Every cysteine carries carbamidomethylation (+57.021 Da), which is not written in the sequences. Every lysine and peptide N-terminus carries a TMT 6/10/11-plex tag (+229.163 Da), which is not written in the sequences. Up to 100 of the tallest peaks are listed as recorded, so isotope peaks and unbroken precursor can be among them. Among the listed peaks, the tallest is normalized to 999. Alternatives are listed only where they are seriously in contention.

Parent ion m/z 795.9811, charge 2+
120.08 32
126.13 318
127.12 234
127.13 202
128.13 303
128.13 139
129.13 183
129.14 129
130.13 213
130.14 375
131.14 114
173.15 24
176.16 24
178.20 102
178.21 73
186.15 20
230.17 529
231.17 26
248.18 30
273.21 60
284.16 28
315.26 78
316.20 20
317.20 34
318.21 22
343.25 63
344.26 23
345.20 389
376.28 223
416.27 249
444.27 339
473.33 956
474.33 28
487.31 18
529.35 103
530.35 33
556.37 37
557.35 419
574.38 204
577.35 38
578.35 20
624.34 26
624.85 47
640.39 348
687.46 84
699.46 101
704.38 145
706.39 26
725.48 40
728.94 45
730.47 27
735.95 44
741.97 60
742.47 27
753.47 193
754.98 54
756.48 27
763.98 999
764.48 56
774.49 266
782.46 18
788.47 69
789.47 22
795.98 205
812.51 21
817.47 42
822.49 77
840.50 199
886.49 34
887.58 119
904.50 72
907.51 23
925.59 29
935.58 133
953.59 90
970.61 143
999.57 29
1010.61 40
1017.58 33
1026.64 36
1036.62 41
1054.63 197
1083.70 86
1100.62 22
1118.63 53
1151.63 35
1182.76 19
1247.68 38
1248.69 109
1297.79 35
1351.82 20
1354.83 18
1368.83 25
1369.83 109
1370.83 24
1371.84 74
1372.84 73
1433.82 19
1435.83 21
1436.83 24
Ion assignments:
126.13  reporter ion
127.12  reporter ion
127.13  reporter ion
128.13  reporter ion
128.13  reporter ion
129.13  reporter ion
129.14  reporter ion
130.13  reporter ion
130.14  reporter ion
131.14  reporter ion
230.17  tag ion
231.17  tag ion M+1
317.20  a1
345.20  b1
376.28  y1
416.27  a2
444.27  b2
473.33  y2
474.33  y2 M+1
529.35  a3
556.37  y3-H2O
557.35  b3
574.38  y3
640.39  b4-CH4SO
687.46  y4
704.38  b4
753.47  b5-CH4SO
756.48  y5-H2O
763.98  parent-CH4SO++
764.48  parent-CH4SO++ M+1
774.49  y5
789.47  a5
795.98  parent++
817.47  b5
840.50  b6-CH4SO
886.49  b6-H2O
887.58  y6
904.50  b6
953.59  b7-CH4SO
970.61  y7-CH4SO
999.57  b7-H2O
1017.58  b7
1054.63  b8-CH4SO
1083.70  y8-CH4SO
1100.62  b8-H2O
1118.63  b8
1182.76  y9-CH4SO
What it could be:
#1 DVLM(+15.99)ISLTPK [99%]
Modified residues: oxidation on M4; Calculated monoisotopic mass: 1589.9468 Da; Explained intensity: 80%; Backbone bonds with an ion: 9 of 9; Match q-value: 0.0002

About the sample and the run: This sample is of Mus musculus origin. Sample details: run type: fraction series; material: liver; genotype: Hlcs floxed; time: 24 h fasted; tmt mix: eGFP-injected control and iCre-injected Hlcs liver knockout; fraction: 12. Enzymatic digestion was performed using trypsin. The spectra come from Orbitrap Fusion Lumos, and fragmentation was by HCD.